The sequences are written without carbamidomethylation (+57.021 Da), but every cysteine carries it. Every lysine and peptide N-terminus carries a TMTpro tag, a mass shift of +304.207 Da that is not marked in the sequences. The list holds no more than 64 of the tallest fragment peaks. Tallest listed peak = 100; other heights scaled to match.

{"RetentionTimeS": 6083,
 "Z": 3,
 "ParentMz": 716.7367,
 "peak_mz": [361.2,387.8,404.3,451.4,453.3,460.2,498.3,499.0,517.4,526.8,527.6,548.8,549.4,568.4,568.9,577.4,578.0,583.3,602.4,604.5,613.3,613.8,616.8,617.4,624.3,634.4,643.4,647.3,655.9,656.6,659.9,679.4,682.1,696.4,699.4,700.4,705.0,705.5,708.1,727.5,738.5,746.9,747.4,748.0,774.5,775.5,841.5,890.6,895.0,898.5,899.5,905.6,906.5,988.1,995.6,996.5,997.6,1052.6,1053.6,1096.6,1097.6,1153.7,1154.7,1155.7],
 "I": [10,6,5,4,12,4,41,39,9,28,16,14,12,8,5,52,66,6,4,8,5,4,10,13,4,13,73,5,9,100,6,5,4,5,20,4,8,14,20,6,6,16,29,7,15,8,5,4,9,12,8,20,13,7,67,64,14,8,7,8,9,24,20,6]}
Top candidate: VISIGMFTPGNAPVVWR
Probability: 99%
Competing matches: none found
Modified residues: only the fixed ones | Formula: C94[13C]7H159N23[15N]2O24S | Precursor error: -0.2 ppm | Matched intensity: 54% | Bond coverage: 13 of 16 | Measured neutral mass: 2147.188 Da
Fragment assignments:
mz,ion
361.2,y2+ +WR
460.2,y3+ +V
656.6,y5+ +PV
727.5,y6+ +A
841.5,y7+ +N
898.5,y8+ +G
995.6,y9+ +P
498.3,y9++
1096.6,y10+ +T
548.8,y10++
404.3,b1+ +V
517.4,b2+ +I
604.5,b3+ +S
774.5,b5+ +IG
905.6,b6+ +M
453.3,b6++
1052.6,b7+ +F
526.8,b7++
1153.7,b8+ +T
577.4,b8++
747.4,b12++
613.3,y11-H2O++
699.4,b4-H2O+
568.4,b8-H2O++
616.8,b9-H2O++
700.4,b4-H2O+ isotope
775.5,b5+ isotope
899.5,y8+ isotope
906.5,b6+ isotope
1053.6,b7+ isotope
1154.7,b8+ isotope

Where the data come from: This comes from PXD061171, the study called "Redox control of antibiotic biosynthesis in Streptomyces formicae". Source species: Streptomyces formicae. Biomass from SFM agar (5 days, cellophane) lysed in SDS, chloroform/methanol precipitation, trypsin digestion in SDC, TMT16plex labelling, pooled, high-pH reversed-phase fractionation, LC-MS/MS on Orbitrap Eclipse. Sample conditions: material: whole-cell biomass; medium: SFM agar; time: 5 days growth. Digestion protease: trypsin. Fragment spectra were generated by CID and measured on Orbitrap Eclipse. Low-resolution MS/MS; allow 0.5 m/z on fragment masses.